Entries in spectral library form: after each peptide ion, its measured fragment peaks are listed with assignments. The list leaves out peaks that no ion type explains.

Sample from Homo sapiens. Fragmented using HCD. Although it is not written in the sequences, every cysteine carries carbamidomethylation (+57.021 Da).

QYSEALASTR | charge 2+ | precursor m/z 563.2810
101.072	18	a1
102.055	23	Imm-E
136.076	44	Imm-Y
158.092	11	y1-NH3
171.076	10	ST-H2O internal
175.119	44	y1
189.087	12	ST internal
199.072	27	SE-H2O internal
217.082	30	SE internal
259.139	11	y2-NH3
264.134	41	a2
274.118	26	b2-H2O
275.100	13	b2-NH3
288.118	22	SEA internal
292.128	10	b2
362.135	16	b3-NH3
363.199	28	y3
434.236	59	y4
547.320	57	y5
554.274	32	p-H2O²⁺
618.357	73	y6
747.399	30	y7
834.431	100	y8
997.491	11	y9
Estimated confidence: secure, 99%

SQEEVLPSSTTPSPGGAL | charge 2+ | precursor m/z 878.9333
212.102	6	PGG internal
216.097	20	b2
258.107	6	QE internal
259.092	10	EE internal
283.139	16	PGGA internal
340.149	8	EEV-H2O internal
345.139	16	b3
358.160	17	EEV internal
387.148	6	QEE internal
414.233	82	y5
456.169	8	b4-H2O
467.223	10	PSPGGA internal
474.178	25	b4
501.265	19	y6
545.255	8	a5
555.239	16	b5-H2O
573.249	33	b5
598.318	76	y7
668.325	14	b6-H2O
686.333	23	b6
699.365	15	y8
887.450	6	y10
940.431	15	b9-NH3
1053.523	11	y12-H2O
1071.528	100	y12
1184.605	13	y13
Estimated confidence: secure, 99%

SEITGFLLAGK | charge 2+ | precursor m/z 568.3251
120.082	4	Imm-F
129.103	4	y1-H2O
147.113	3	y1
186.125	2	y2-H2O
187.145	7	IT-CO internal
189.088	58	a2
199.072	2	b2-H2O
204.135	13	y2
215.140	14	IT internal
217.083	100	b2
275.173	24	y3
306.146	9	TGF internal
318.183	7	GFL internal
330.167	12	b3
388.257	19	y4
419.230	11	ITGF internal
431.214	4	b4
431.269	4	GFLL internal
501.342	10	y5
559.323	4	p-H2O²⁺
648.410	8	y6
705.432	51	y7
788.467	3	y8-H2O
806.480	87	y8
919.566	44	y9
Estimated confidence: secure, 99%

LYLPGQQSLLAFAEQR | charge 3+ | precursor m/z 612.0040
120.082	28	Imm-F
136.077	28	Imm-Y
175.120	15	y1
191.119	12	AF-CO internal
219.114	10	AF internal
249.161	70	a2
277.156	94	b2
283.142	30	PGQ internal
286.152	8	y2-NH3
303.179	38	y2
325.671	8	y5²⁺
390.242	18	b3
411.202	33	PGQQ internal
432.223	25	y3
498.233	14	PGQQS internal
503.260	65	y4
633.306	6	y5-NH3
650.330	94	y5
721.366	100	y6
722.884	18	y13²⁺
779.427	6	y14²⁺
834.451	64	y7
869.456	12	b8-H2O
887.466	16	b8
947.533	15	y8
1000.550	19	b9
1034.572	13	y9
1162.630	7	y10
Estimated confidence: secure, 99%

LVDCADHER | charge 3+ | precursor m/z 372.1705
110.072	21	Imm-H
133.043	24	Imm-C(cam)
175.119	47	y1
185.165	92	a2
187.108	13	VD-CO internal
213.160	9	b2
215.103	13	VD internal
221.114	12	y3²⁺
248.070	10	DC-CO internal
276.065	24	DC internal
304.161	24	y2
314.146	10	y5²⁺
347.102	7	DCA internal
385.156	10	y6-H2O²⁺
385.647	20	y6-NH3²⁺
394.161	56	y6²⁺
441.220	87	y3
442.669	9	y7-H2O²⁺
451.674	51	y7²⁺
501.209	14	y8²⁺
556.248	62	y4
609.274	7	y5-H2O
627.285	100	y5
787.315	36	y6
902.343	35	y7
Estimated confidence: secure, 99%